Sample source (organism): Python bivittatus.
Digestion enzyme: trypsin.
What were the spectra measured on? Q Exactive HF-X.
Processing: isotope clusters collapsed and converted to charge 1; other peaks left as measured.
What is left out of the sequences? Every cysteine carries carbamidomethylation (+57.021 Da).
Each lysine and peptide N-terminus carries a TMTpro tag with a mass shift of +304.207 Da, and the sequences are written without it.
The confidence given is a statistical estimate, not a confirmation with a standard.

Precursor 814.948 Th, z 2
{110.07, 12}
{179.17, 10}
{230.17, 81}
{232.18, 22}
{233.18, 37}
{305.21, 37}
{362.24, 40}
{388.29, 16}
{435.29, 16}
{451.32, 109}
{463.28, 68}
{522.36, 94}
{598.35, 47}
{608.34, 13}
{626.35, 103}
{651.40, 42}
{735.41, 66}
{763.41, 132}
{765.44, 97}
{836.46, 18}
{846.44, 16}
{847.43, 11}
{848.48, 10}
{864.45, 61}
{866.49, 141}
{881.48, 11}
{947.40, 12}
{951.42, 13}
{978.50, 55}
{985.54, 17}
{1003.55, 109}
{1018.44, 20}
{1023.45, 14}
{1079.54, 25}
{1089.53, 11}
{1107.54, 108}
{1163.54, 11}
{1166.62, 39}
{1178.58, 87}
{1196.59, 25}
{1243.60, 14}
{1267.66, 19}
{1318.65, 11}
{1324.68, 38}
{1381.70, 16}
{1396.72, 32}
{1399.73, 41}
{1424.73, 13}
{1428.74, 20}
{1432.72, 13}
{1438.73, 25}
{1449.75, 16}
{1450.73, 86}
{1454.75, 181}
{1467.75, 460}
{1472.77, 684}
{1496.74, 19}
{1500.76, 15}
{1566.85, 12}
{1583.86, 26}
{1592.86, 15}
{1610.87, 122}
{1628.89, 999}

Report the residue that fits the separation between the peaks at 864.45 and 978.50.
Difference 114.05, in line with asparagine (N) (residue mass 114.04).

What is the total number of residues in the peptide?
Length: 9 residues.

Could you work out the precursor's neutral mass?
Neutral mass: 1627.881 Da; formula: (m/z − 1.00728) × 2.

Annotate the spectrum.
451.32 → y1
522.36 → y2
651.40 → y3
765.44 → y4
866.49 → y5
1003.55 → y6
1166.62 → y7
1267.66 → y8
362.24 → b1
463.28 → b2
626.35 → b3
763.41 → b4
864.45 → b5
978.50 → b6
1107.54 → b7
1178.58 → b8
848.48 → y5-H2O
985.54 → y6-H2O
608.34 → b3-H2O
846.44 → b5-H2O
1089.53 → b7-H2O
435.29 → a2
598.35 → a3
735.41 → a4
836.46 → a5
1079.54 → a7
1628.89 → precursor
110.07 → Imm-H
305.21 → intact tag

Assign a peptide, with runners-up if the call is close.
GTYHTNEAK, confident